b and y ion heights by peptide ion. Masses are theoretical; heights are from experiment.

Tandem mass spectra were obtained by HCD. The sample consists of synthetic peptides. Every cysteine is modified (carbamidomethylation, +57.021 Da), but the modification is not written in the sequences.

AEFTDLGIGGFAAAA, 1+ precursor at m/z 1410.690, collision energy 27
161.09(2.0) [y2]
201.09(5.0) [b2]
232.13(2.0) [y3]
303.17(4.0) [y4]
348.16(7.0) [b3]
449.20(4.0) [b4]
450.23(3.0) [y5]
564.23(16.0) [b5]
677.31(32.0) [b6]
734.34(100.0) [b7]
847.42(67.0) [b8]
904.44(20.0) [b9]
961.46(26.0) [b10]
1063.54(5.0) [y12]
1108.53(29.0) [b11]
1179.57(29.0) [b12]
1250.61(22.0) [b13]
1321.64(11.0) [b14]

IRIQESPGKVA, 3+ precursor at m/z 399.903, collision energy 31
189.12(7.0) [y2]
236.15(59.0) [y5++]
256.17(10.0) [b4++]
270.19(55.0) [b2]
279.67(2.0) [y6++]
317.22(17.0) [y3]
320.69(6.0) [b5++]
374.24(33.0) [y4]
383.28(21.0) [b3]
471.29(94.0) [y5]
511.34(97.0) [b4]
554.83(2.0) [b10++]
558.32(10.0) [y6]
640.38(100.0) [b5]
727.41(15.0) [b6]
881.48(3.0) [b8]

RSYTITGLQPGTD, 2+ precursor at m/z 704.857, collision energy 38
134.04(15.0) [y1]
235.09(24.0) [y2]
292.11(8.0) [y3]
389.17(100.0) [y4]
508.25(7.0) [b4]
621.34(8.0) [b5]
722.38(7.0) [b6]
779.40(31.0) [b7]
892.49(32.0) [b8]
1002.51(3.0) [y10]
1020.55(82.0) [b9]
1174.62(3.0) [b11]

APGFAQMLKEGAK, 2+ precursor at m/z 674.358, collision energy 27
169.10(7.1) [b2]
275.17(14.3) [y3]
373.19(14.3) [b4]
404.21(7.1) [y4]
444.22(7.1) [b5]
532.31(7.1) [y5]
590.31(21.4) [y11++]
638.84(100.0) [y12++]
645.39(7.1) [y6]
776.43(14.3) [y7]
904.49(21.4) [y8]
975.53(28.6) [y9]
1179.62(21.4) [y11]

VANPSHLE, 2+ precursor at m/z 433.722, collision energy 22
148.06(3.0) [y1]
171.11(63.0) [b2]
261.14(2.0) [y2]
285.16(29.0) [b3]
291.65(7.0) [y5++]
348.67(36.0) [y6++]
360.20(2.0) [b7++]
384.19(5.0) [y7++]
398.20(6.0) [y3]
485.24(5.0) [y4]
582.29(93.0) [y5]
606.30(2.0) [b6]
696.33(100.0) [y6]
767.37(44.0) [y7]

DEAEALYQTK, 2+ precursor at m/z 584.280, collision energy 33
147.11(8.0) [y1]
245.08(100.0) [b2]
248.16(17.0) [y2]
316.11(28.0) [b3]
376.22(14.0) [y3]
445.16(7.0) [b4]
516.19(5.0) [b5]
539.28(38.0) [y4]
629.28(2.0) [b6]
652.37(24.0) [y5]
723.40(46.0) [y6]
852.45(26.0) [y7]
923.48(36.0) [y8]